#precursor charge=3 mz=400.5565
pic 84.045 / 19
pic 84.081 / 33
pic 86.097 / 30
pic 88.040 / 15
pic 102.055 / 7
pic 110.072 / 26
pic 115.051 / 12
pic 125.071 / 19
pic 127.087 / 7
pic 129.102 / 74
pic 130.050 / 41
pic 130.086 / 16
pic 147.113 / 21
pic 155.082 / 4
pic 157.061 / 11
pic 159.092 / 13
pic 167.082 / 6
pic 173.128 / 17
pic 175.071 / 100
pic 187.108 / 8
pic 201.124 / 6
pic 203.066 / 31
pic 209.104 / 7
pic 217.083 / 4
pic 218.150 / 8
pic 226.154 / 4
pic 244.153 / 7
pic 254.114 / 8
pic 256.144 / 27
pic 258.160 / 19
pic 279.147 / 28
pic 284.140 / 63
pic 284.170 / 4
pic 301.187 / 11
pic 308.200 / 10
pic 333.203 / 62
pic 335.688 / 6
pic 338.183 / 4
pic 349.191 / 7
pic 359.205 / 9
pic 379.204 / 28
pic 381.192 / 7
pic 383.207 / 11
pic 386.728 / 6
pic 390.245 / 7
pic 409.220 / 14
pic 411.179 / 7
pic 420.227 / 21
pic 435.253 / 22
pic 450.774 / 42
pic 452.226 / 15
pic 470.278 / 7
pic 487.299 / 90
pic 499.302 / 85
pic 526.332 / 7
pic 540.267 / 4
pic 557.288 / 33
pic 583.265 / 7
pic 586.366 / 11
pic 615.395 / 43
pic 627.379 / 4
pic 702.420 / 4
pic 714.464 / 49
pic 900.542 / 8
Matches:
* DSPWVKPSRK, probability 0.99
Chemical formula: C54H86N16O15; Cleavages seen: 7 of 9; Protein: Histone-lysine N-methyltransferase EHMT2 (EHMT2, Q96KQ7); Residues: 349-358; Measured neutral mass: 1198.648 Da; Order not fixed by the main ion series: D1-S2, S8-R9
Identified fragments: y1 147.11 | y3 390.25 | y4 487.30 | y4++ 244.15 | y5 615.40 | y5++ 308.20 | y6 714.46 | y7 900.54 | y7++ 450.77 | y8++ 499.30 | y8+++ 333.20 | b2 203.07 | y1-H2O 129.10 | y1-NH3 130.09 | a1 88.04 | a2 175.07 | internal-KP 226.15 | internal-PW-CO 256.14 | internal-PW 284.14 | internal-PWV 383.21 | imm. K-NH3 84.08 | imm. W 159.09

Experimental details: Sample origin: Homo sapiens. Sample conditions: strain: U2OS; treatment: hydroxyurea; time: 2 h; extract: His10-SUMO-2 conjugate purification (denaturing). Protease used: trypsin. Fragmentation type: HCD.